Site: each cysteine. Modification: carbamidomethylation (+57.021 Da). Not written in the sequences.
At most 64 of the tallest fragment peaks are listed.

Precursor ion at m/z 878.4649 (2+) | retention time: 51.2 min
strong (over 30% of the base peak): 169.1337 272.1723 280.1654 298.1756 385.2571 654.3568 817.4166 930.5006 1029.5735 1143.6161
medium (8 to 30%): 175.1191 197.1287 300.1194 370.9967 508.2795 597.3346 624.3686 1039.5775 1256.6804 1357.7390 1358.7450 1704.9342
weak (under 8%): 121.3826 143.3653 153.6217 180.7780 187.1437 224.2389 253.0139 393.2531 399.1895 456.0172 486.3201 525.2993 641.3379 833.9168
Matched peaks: {"y1": 175.1191, "y2": 272.1723, "y3": 385.2571, "y5": 597.3346, "y6": 654.3568, "y7": 817.4166, "y8": 930.5006, "y9": 1029.5735, "y10": 1143.6161, "y12": 1357.7390, "b3": 300.1194, "b4": 399.1895, "int. PV-CO": 169.1337, "int. PV": 197.1287, "int. PVT-H2O": 280.1654, "int. PVT": 298.1756, "int. PVTLN": 525.2993, "int. PVTLNV": 624.3686, "y12 iso1": 1358.7450}
Leading candidate: SDPVTLNVLYGPDLPR
Estimated confidence: likely
Lower-ranked matches: SN(deam)PVTLNVLYGPDLPR (long shot)

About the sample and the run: The sample analysed here came from Homo sapiens. Protein digestion was performed with trypsin. Acquired with HCD fragmentation.